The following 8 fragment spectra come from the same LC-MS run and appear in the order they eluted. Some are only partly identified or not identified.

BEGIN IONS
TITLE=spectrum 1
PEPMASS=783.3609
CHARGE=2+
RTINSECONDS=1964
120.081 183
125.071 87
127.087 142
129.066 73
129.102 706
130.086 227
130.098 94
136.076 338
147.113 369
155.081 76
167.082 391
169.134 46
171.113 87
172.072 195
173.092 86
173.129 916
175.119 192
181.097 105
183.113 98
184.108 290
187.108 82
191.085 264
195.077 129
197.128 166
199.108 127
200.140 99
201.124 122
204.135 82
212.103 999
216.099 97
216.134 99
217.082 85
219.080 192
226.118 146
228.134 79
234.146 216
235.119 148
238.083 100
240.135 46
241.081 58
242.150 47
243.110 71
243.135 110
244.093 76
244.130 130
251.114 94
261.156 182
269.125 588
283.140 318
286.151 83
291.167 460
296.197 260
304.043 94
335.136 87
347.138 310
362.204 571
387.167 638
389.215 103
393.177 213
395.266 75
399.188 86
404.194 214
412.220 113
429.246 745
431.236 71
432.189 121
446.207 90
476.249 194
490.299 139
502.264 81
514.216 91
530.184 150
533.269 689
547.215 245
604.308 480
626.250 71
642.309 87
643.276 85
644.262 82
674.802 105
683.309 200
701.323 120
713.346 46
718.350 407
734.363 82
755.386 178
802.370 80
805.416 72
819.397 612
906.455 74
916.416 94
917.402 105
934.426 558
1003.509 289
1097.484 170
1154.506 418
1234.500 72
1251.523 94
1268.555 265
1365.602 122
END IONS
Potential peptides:
#1 SLPNGYDTNAGNAGSK (high, 99%)
Error: -2.9 ppm
Peak annotations: 129.066 = int AG | 129.102 = y1-H2O | 130.086 = y1-NH3 | 136.076 = imm Y | 147.113 = y1 | 172.072 = int NG | 173.129 = a2 | 183.113 = b2-H2O | 184.108 = int PN-CO | 201.124 = b2 | 212.103 = int PN | 216.099 = int TN | 216.134 = y2-H2O | 217.082 = int DT | 234.146 = y2 | 243.110 = int NAG | 269.125 = int PNG | 291.167 = y3 | 335.136 = int NGY | 362.204 = y4 | 412.220 = b4 | 432.189 = int PNGY | 476.249 = y5 | 533.269 = y6 | 547.215 = int PNGYD | 604.308 = y7 | 683.309 = y14(2+) | 701.323 = y8-NH3 | 718.350 = y8 | 802.370 = y9-NH3 | 819.397 = y9 | 916.416 = y10-H2O | 917.402 = y10-NH3 | 934.426 = y10 | 1097.484 = y11 | 1154.506 = y12 | 1251.523 = y13-NH3 | 1268.555 = y13 | 1365.602 = y14

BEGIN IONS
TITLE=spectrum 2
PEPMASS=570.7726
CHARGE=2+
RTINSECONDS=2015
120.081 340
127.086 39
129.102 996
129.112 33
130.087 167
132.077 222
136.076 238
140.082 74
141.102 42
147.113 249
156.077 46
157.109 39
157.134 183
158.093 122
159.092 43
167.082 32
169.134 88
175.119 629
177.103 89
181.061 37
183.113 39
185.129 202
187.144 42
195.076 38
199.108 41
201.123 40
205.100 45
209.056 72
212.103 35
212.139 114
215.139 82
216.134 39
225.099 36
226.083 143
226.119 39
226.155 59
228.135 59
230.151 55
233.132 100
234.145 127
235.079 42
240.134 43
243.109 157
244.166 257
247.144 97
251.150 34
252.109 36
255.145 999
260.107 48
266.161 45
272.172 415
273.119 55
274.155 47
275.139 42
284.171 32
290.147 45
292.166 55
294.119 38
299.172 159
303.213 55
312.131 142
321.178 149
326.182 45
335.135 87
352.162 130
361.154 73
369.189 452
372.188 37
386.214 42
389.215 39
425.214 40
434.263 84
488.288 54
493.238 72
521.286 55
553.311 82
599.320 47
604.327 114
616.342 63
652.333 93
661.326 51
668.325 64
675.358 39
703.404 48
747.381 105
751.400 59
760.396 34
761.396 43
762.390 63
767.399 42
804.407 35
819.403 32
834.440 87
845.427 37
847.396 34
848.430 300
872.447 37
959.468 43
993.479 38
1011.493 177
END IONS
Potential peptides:
#1 NQMVSM[Oxidation]LSSK (low, 45%)
#2 NQM[Oxidation]VSMLSSK (low, 45%)
Peak annotations for the first candidate: 129.102 = y1-H2O | 130.087 = y1-NH3 | 147.113 = y1 | 216.134 = y2-H2O | 225.099 = b2-H2O | 226.083 = b2-NH3 | 234.145 = y2 | 243.109 = b2 | 321.178 = y3 | 434.263 = y4 | 604.327 = y6-CH4SO | 668.325 = y6 | 703.404 = y7-CH4SO | 767.399 = y7 | 834.440 = y8-CH4SO

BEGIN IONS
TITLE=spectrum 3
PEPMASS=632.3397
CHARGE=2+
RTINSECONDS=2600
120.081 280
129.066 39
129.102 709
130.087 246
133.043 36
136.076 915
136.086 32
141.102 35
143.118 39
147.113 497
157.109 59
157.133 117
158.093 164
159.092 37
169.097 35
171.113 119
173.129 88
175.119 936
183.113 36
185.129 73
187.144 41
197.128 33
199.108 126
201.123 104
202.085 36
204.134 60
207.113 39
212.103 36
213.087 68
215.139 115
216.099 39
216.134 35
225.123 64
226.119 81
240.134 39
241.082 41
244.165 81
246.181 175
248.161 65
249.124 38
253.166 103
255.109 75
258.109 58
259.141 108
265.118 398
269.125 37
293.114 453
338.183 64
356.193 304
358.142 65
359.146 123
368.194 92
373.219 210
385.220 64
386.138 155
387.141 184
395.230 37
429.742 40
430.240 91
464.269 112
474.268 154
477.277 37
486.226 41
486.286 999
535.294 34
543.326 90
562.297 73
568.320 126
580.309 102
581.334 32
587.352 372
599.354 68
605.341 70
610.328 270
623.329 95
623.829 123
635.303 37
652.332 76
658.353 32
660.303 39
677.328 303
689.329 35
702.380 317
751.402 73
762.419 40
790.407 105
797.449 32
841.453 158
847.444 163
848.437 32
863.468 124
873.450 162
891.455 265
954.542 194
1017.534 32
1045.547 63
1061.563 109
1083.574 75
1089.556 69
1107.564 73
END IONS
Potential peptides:
#1 YEIRDITPTR (high, 99%)
Error: +2.3 ppm
Peak annotations: 136.076 = imm Y | 157.109 = y1-H2O | 158.093 = y1-NH3 | 171.113 = int TP-CO | 175.119 = y1 | 187.144 = int IT-CO | 197.128 = int IT-H2O | 199.108 = int TP | 215.139 = int IT | 259.141 = y2-NH3 | 265.118 = a2 | 293.114 = b2 | 356.193 = y3-NH3 | 373.219 = y3 | 385.220 = int IRD | 429.742 = y7(2+) | 474.268 = y4 | 477.277 = y8-H2O(2+) | 486.286 = y8(2+) | 562.297 = b4 | 587.352 = y5 | 623.329 = precursor-H2O(2+) | 623.829 = precursor-NH3(2+) | 660.303 = b5-NH3 | 677.328 = b5 | 702.380 = y6 | 762.419 = a6 | 790.407 = b6 | 841.453 = y7-NH3 | 863.468 = a7 | 873.450 = b7-H2O | 891.455 = b7 | 954.542 = y8-NH3 | 1061.563 = a9 | 1083.574 = y9-NH3 | 1089.556 = b9

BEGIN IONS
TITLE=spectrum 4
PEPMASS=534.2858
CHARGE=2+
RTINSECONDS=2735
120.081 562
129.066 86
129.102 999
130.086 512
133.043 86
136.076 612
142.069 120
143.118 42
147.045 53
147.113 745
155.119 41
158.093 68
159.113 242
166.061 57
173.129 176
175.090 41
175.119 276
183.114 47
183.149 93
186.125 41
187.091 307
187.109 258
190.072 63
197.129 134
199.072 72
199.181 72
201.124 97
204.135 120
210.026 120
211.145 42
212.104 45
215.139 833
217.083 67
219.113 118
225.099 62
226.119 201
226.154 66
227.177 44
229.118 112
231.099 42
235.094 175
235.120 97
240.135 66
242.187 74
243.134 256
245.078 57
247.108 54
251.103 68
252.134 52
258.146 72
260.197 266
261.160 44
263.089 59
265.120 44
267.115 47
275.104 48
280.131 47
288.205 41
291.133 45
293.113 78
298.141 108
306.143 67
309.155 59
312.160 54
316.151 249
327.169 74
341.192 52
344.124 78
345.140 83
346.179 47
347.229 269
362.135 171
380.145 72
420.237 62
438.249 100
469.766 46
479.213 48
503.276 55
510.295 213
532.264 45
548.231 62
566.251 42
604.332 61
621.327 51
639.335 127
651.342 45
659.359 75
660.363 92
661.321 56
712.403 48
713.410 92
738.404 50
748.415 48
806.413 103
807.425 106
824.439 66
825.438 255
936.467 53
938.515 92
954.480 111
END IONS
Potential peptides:
#1 IESVEYSIK (high, 99%)
Error: +2.3 ppm
Peak annotations: 129.102 = y1-H2O | 130.086 = y1-NH3 | 136.076 = imm Y | 147.113 = y1 | 215.139 = a2 | 242.187 = y2-H2O | 243.134 = b2 | 260.197 = y2 | 298.141 = int ESV-H2O | 316.151 = int ESV | 347.229 = y3 | 362.135 = int EYS-H2O | 380.145 = int EYS | 479.213 = int SVEY | 510.295 = y4 | 621.327 = y5-H2O | 639.335 = y5 | 738.404 = y6 | 807.425 = y7-H2O | 825.438 = y7 | 936.467 = y8-H2O | 954.480 = y8

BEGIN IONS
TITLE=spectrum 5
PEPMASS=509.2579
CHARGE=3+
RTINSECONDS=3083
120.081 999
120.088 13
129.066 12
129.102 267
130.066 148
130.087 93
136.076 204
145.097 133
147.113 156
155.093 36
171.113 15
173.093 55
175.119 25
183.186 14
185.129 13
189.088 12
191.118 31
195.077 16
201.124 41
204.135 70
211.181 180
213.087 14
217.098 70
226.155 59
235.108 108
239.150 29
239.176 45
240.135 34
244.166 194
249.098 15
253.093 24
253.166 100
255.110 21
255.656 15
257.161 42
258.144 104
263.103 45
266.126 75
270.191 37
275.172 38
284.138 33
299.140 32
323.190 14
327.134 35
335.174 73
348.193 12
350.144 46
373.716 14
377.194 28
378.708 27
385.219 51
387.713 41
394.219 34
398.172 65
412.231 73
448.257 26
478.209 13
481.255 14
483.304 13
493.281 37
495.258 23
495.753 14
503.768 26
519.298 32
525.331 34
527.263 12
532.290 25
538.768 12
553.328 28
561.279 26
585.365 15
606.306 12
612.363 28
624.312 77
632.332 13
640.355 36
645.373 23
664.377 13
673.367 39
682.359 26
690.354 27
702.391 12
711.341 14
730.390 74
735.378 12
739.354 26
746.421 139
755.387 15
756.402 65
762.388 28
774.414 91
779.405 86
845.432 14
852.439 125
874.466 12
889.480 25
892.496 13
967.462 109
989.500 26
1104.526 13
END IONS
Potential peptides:
#1 FDIRPWSPDHQK (high, 99%)
Error: +3.0 ppm
Peak annotations: 120.081 = imm F | 129.102 = y1-H2O | 130.087 = y1-NH3 | 147.113 = y1 | 235.108 = a2 | 257.161 = y2-H2O | 258.144 = y2-NH3 | 263.103 = b2 | 275.172 = y2 | 348.193 = a3 | 350.144 = int PDH | 385.219 = int DIR | 394.219 = y3-H2O | 412.231 = y3 | 478.209 = int PDHQ | 527.263 = y4 | 532.290 = b4 | 553.328 = int IRPW | 606.306 = y5-H2O | 624.312 = y5 | 632.332 = y10(2+) | 711.341 = y6

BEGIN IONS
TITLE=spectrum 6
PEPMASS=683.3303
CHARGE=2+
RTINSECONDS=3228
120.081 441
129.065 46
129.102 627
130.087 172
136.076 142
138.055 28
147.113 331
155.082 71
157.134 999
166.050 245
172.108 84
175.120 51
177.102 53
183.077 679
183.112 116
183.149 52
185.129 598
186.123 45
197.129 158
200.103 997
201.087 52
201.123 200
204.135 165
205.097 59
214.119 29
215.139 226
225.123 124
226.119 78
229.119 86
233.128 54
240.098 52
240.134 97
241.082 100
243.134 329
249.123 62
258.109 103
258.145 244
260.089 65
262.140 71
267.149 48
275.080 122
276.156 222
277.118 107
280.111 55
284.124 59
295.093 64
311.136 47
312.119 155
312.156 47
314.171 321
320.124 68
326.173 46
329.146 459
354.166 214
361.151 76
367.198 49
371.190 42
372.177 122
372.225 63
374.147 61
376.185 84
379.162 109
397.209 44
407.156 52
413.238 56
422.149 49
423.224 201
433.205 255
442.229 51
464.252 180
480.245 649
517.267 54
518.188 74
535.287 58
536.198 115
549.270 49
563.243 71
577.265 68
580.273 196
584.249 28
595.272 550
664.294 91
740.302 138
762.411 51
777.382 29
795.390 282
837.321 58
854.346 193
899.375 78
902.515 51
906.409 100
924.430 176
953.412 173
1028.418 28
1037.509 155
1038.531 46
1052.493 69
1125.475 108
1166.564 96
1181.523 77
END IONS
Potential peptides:
#1 AIEVVNC[Carbamidomethyl]FGNDK (high, 99%)
Error: +4.8 ppm
Peak annotations: 120.081 = imm F | 129.102 = y1-H2O | 130.087 = y1-NH3 | 147.113 = y1 | 157.134 = a2 | 185.129 = b2 | 262.140 = y2 | 314.171 = b3 | 374.147 = int VNC[Carbamidomethyl] | 376.185 = y3 | 413.238 = b4 | 422.149 = int NC[Carbamidomethyl]F | 433.205 = y4 | 442.229 = int EVVN | 563.243 = y5-NH3 | 580.273 = y5 | 740.302 = y6 | 837.321 = y7-NH3 | 854.346 = y7 | 953.412 = y8 | 1052.493 = y9 | 1181.523 = y10

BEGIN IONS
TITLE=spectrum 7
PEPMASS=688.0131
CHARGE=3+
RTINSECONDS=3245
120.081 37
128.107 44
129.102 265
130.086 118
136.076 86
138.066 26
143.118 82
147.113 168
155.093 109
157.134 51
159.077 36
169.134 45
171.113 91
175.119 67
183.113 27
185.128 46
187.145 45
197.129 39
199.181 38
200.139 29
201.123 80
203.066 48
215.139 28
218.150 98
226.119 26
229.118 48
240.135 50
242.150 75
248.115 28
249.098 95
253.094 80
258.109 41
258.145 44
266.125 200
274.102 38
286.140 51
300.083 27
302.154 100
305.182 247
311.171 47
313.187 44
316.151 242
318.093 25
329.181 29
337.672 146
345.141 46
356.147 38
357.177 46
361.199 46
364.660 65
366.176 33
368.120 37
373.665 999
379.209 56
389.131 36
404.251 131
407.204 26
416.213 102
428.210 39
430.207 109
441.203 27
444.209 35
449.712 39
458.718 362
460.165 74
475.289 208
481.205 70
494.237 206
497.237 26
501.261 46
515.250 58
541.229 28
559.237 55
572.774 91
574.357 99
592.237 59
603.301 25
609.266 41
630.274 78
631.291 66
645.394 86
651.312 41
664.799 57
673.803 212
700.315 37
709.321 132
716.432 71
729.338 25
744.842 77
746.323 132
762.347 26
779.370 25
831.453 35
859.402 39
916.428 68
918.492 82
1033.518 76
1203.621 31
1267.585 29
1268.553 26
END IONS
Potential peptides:
#1 HQIDHDLGLDSDAAVAVSAK (high, 99%)
Error: +2.3 ppm
Peak annotations: 129.102 = y1-H2O | 130.086 = y1-NH3 | 143.118 = int LG-CO | 147.113 = y1 | 159.077 = int SA | 171.113 = int LG | 200.139 = y2-H2O | 201.123 = y2-NH3 | 203.066 = int DS | 218.150 = y2 | 229.118 = int ID | 240.135 = int AVS-H2O | 242.150 = int QI | 248.115 = b2-H2O | 249.098 = b2-NH3 | 253.094 = int DH | 258.109 = int DAA | 258.145 = int AVS | 266.125 = b2 | 274.102 = int SDA | 286.140 = int DLG | 300.083 = int DSD-H2O | 305.182 = y3 | 313.187 = int AAVA | 316.151 = b5(2+) | 318.093 = int DSD | 329.181 = int AVSA | 345.141 = int SDAA | 357.177 = int QID | 361.199 = b3-H2O | 364.660 = b6-H2O(2+) | 366.176 = int IDH | 368.120 = int DHD | 373.665 = b6(2+) | 379.209 = b3 | 389.131 = int DSDA | 404.251 = y4 | 430.207 = b7(2+) | 449.712 = b8-H2O(2+) | 458.718 = b8(2+) | 475.289 = y5 | 481.205 = int IDHD | 494.237 = b4 | 572.774 = b10(2+) | 574.357 = y6 | 603.301 = a5 | 631.291 = b5 | 645.394 = y7 | 664.799 = b12-H2O(2+) | 673.803 = b12(2+) | 700.315 = b13-H2O(2+) | 709.321 = b13(2+) | 716.432 = y8 | 744.842 = b14(2+) | 746.323 = b6 | 831.453 = y9 | 859.402 = b7 | 916.428 = b8 | 918.492 = y10 | 1033.518 = y11 | 1203.621 = y13

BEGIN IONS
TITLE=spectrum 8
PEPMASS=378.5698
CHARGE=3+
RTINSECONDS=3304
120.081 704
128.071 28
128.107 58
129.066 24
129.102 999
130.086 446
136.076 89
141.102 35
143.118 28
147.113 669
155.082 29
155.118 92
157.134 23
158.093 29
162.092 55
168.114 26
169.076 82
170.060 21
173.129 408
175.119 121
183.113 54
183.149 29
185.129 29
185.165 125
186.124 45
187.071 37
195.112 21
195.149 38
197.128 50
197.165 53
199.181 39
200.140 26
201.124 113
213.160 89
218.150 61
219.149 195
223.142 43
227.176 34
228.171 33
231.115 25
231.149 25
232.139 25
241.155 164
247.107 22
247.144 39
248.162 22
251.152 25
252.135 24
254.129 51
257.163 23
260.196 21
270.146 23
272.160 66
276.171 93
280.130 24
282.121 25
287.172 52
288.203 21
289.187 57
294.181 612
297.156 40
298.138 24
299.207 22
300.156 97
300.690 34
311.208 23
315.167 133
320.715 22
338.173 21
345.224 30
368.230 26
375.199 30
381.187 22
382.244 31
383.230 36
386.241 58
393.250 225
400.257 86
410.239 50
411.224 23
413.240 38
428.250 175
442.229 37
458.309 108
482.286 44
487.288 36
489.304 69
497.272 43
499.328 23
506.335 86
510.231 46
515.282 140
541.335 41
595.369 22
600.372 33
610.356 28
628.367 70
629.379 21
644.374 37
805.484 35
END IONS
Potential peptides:
#1 TVKGELLVFK (high, 99%)
Error: +1.7 ppm
Peak annotations: 120.081 = imm F | 129.102 = y1-H2O | 130.086 = y1-NH3 | 147.113 = y1 | 173.129 = a2 | 183.113 = b2-H2O | 185.165 = int LV-CO | 186.124 = int KG | 187.071 = int GE | 197.128 = y3(2+) | 199.181 = int LL-CO | 201.124 = b2 | 213.160 = int LV | 219.149 = int VF-CO | 227.176 = int LL | 228.171 = int VK | 247.144 = int VF | 276.171 = y2-H2O | 294.181 = y2 | 297.156 = int KGE-H2O | 300.156 = int GEL | 311.208 = b3-H2O | 315.167 = int KGE | 368.230 = b4-H2O | 386.241 = b4 | 393.250 = y3 | 413.240 = int GELL | 428.250 = int KGEL | 487.288 = a5 | 489.304 = y4-NH3 | 497.272 = b5-H2O | 506.335 = y4 | 515.282 = b5 | 600.372 = a6 | 610.356 = b6-H2O | 628.367 = b6 | 805.484 = y7

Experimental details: Source species: Treponema denticola ATCC 35405. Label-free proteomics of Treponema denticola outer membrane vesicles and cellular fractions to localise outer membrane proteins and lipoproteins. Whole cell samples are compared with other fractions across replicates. Sample details: strain: ATCC 35405. Digestion was done with trypsin. Instrument: Q Exactive (fragmentation by HCD).